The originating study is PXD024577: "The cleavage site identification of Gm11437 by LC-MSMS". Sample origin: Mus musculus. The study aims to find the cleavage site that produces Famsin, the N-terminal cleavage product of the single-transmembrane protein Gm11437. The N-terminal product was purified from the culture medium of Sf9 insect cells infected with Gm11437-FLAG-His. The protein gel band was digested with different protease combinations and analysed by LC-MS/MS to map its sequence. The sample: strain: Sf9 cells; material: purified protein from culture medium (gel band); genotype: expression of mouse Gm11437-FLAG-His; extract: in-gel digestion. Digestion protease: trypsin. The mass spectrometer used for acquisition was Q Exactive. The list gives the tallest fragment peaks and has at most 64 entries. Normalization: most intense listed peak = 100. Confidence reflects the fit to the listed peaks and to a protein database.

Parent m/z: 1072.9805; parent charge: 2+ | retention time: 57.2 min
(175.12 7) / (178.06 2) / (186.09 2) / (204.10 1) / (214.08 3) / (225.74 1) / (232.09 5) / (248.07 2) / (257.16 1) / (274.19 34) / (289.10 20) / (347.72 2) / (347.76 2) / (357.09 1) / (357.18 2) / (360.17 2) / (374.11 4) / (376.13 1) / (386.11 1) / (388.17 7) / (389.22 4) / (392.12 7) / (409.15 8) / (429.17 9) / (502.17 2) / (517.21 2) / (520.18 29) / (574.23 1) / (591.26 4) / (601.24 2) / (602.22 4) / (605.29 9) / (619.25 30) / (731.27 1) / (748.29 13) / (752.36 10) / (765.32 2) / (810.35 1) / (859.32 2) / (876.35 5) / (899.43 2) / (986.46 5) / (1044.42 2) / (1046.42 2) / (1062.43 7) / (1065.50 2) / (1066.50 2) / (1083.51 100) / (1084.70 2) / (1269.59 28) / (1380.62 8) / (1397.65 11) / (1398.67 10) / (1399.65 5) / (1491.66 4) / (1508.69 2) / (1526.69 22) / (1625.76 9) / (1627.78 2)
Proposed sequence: (cam)-SSC(cam)QVEQWPSFFSEDVR
How sure: moderate
Lower-ranked matches: none in contention
Precursor neutral mass: 2143.946 Da
Fragment annotation:
175.12	y1
204.10	a2
214.08	b2-H2O
232.09	b2
248.07	int(SC(cam))
257.16	y2-NH3
274.19	y2
289.10	int(C(cam)Q)
357.18	int(QVE)
374.11	b3-H2O
376.13	int(SC(cam)Q)
388.17	int(C(cam)QV)
389.22	y3
392.12	b3
502.17	b4-H2O
517.21	int(C(cam)QVE)
520.18	b4
591.26	a5
601.24	b5-H2O
602.22	b5-NH3
605.29	y5
619.25	b5
731.27	b6-NH3
748.29	b6
752.36	y6
859.32	b7-NH3
876.35	b7
899.43	y7
986.46	y8
1044.42	b8-H2O
1062.43	b8
1065.50	y9-H2O
1083.51	y9
1269.59	y10
1380.62	y11-NH3
1397.65	y11
1508.69	y12-H2O
1526.69	y12
1625.76	y13